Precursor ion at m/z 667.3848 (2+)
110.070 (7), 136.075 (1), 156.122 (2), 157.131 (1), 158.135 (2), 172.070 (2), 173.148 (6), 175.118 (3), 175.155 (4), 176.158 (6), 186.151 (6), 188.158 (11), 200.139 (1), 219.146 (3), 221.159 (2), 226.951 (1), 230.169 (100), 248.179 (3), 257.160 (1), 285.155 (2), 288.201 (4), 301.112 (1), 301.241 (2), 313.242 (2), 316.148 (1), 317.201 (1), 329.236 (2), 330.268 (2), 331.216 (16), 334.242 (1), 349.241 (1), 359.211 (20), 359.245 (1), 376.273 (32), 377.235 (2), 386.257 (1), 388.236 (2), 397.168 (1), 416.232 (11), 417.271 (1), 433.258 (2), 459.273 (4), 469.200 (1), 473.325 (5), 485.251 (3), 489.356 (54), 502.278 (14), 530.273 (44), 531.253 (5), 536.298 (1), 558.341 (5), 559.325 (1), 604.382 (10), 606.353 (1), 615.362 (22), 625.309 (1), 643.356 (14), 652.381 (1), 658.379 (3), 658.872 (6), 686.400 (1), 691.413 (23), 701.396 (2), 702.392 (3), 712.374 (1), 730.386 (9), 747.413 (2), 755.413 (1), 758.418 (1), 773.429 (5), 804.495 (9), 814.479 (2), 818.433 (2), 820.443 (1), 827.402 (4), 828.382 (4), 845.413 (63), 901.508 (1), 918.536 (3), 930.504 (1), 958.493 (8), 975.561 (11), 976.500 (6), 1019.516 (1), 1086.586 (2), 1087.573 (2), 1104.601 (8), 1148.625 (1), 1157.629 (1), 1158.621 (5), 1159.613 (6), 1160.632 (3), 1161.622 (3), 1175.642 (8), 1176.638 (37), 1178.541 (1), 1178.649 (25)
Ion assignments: 230.169 (cleaved tag); 845.413 (b6); 489.356 (y2); 530.273 (b3); 376.273 (y1); 691.413 (y4); 615.362 (a4); 359.211 (b1); 331.216 (a1); 502.278 (a3); 643.356 (b4); 975.561 (y7); 416.232 (b2); 604.382 (y3); 730.386 (b5); 804.495 (y5); 958.493 (b7); 658.872 (p-NH3++); 827.402 (b6-H2O); 828.382 (b6-NH3); 658.379 (p-H2O++); 918.536 (y6); 702.392 (a5); 172.070 (int GN); 285.155 (int GNI); 388.236 (a2); 316.148 (int ISD); 930.504 (a7); 712.374 (b5-H2O); 359.245 (y1-NH3); 901.508 (y6-NH3)
Best candidate: (+229.16)-EGNISDLK(+229.16)
Confidence in the match: 99%
Mods: a TMT 6/10/11-plex tag on the N-terminus and a TMT 6/10/11-plex tag on K8
Chemical formula: C52[13C]8H102N12[15N]2O19
Monoisotopic mass: 1332.7655 Da
Intensity explained: 68%
Bonds covered: 7 of 7
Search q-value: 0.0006
Observed mass: 1332.755 Da
Order taken from the database: none

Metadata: Proteins were digested with trypsin. The experiment used HCD for fragmentation.